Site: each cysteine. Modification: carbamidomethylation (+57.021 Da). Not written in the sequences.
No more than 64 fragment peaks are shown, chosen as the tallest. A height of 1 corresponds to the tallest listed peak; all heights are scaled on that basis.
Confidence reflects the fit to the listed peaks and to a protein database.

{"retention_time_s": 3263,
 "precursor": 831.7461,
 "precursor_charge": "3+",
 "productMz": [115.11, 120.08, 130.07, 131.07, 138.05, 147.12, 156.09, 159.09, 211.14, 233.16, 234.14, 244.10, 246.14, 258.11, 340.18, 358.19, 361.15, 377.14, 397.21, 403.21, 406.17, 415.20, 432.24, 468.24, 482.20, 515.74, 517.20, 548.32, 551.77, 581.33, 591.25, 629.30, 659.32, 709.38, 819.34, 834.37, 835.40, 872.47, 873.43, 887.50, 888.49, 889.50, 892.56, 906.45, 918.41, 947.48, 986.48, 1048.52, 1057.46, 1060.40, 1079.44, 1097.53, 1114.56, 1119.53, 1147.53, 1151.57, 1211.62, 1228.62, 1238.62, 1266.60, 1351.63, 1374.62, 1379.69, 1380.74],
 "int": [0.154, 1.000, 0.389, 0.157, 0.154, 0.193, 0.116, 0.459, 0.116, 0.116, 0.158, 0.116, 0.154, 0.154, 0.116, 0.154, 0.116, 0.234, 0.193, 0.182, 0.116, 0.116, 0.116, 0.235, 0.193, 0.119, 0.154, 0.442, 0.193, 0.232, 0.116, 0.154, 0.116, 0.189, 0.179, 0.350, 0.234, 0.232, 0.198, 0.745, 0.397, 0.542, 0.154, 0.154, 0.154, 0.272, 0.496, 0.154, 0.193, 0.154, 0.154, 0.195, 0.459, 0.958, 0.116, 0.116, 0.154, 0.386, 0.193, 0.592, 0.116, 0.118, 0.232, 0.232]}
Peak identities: 147.12 = y1 | 397.21 = y3 | 468.24 = y4 | 581.33 = y5 | 709.38 = y6 | 872.47 = y7 | 986.48 = y8 | 1114.56 = y9 | 834.37 = b7 | 1048.52 = b9 | 1119.53 = b10 | 1266.60 = b11 | 1379.69 = b12 | 1097.53 = y9-17 | 515.74 = b9-18^2+ | 551.77 = b10-17^2+ | 1238.62 = a11 | 406.17 = internal-QNY | 120.08 = imm F
Top candidate: NTGREEFLTAFLQNYQLAYSK
P(correct): 0.99
Also possible: none
Modified residues: none
Mass error: -6.9 ppm
Intensity explained: 41%
Backbone bonds with an ion: 12 of 20
From protein: IgGFc-binding protein (FCGBP, Q9Y6R7)
Protein positions: 30-50
Measured neutral mass: 2492.216 Da

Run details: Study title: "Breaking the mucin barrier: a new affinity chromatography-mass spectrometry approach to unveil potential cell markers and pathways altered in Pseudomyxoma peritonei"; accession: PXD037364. Species listed for the study: Homo sapiens and Trypanosoma cruzi cruzi. The proteins underwent trypsin digestion. Analysis was carried out on TripleTOF 6600.